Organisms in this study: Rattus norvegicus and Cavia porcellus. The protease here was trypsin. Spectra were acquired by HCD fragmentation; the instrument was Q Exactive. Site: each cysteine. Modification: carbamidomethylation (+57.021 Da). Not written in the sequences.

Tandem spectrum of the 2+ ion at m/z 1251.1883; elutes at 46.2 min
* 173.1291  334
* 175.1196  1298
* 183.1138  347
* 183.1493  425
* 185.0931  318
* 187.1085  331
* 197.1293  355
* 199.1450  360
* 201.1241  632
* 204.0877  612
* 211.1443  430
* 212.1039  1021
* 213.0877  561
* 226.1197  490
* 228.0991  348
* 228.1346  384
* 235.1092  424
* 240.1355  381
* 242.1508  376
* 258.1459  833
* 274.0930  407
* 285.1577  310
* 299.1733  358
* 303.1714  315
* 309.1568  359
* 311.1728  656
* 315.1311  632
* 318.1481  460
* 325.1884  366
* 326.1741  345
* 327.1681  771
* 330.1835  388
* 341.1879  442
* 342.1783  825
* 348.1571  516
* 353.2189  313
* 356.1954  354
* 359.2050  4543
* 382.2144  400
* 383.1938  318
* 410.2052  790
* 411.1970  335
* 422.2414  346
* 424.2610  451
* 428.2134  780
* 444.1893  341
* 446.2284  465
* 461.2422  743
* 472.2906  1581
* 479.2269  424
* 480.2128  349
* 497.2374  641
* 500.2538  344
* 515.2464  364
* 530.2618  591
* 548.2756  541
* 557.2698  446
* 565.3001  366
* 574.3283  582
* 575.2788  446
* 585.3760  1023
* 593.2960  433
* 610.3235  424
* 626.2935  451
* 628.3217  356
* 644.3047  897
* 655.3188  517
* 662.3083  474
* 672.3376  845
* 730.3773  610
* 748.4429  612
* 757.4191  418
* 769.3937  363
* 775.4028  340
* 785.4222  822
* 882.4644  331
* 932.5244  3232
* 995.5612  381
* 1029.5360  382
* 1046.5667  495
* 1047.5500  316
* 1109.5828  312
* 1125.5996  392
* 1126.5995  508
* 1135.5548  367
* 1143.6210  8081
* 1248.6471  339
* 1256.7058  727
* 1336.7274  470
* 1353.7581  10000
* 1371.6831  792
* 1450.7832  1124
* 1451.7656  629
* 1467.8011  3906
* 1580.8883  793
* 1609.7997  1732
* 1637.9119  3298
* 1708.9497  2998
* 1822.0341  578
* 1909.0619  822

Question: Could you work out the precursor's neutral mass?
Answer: Neutral mass = 2 × (m/z − 1.00728) = 2500.362 Da.

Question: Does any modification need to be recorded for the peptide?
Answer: Nope.

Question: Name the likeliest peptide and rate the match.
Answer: FSTSGLSIAGLNPLPNPSYLLPSR (99%)

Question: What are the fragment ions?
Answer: y1 at 175.1196, y3 at 359.2050, y4 at 472.2906, y5 at 585.3760, y6 at 748.4429, y8 at 932.5244, y9 at 1046.5667, y10 at 1143.6210, y11 at 1256.7058, y12 at 1353.7581, y13 at 1467.8011, y14 at 1580.8883, y15 at 1637.9119, y16 at 1708.9497, y17 at 1822.0341, y18 at 1909.0619, b2 at 235.1092, b5 at 480.2128, b6 at 593.2960, y3-17 at 342.1783, y9-17 at 1029.5360, y10-17 at 1126.5995, y12-17 at 1336.7274, y13-17 at 1450.7832, b3-18 at 318.1481, b8-18 at 775.4028, a6 at 565.3001, int(LS-28) at 173.1291, int(LS-18) at 183.1138, int(PL-28) at 183.1493, int(PS) at 185.0931, int(LS) at 201.1241, int(PL) at 211.1443, int(NP) at 212.1039, int(LN) at 228.1346, int(SGL-18) at 240.1355, int(IAG) at 242.1508, int(SGL) at 258.1459, int(GLN) at 285.1577, int(PNP) at 309.1568, int(LNP) at 325.1884, int(PSY) at 348.1571, int(AGLN) at 356.1954, int(NPLP) at 422.2414, int(PSYL) at 461.2422, int(PSYLL) at 574.3283, int(PNPSYL) at 672.3376

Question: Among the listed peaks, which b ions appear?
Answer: b2, b5 and b6.

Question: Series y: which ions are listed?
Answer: y1, y3, y4, y5, y6, y8, y9, y10, y11, y12, y13, y14, y15, y16, y17 and y18.

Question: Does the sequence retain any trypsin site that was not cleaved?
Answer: No missed sites.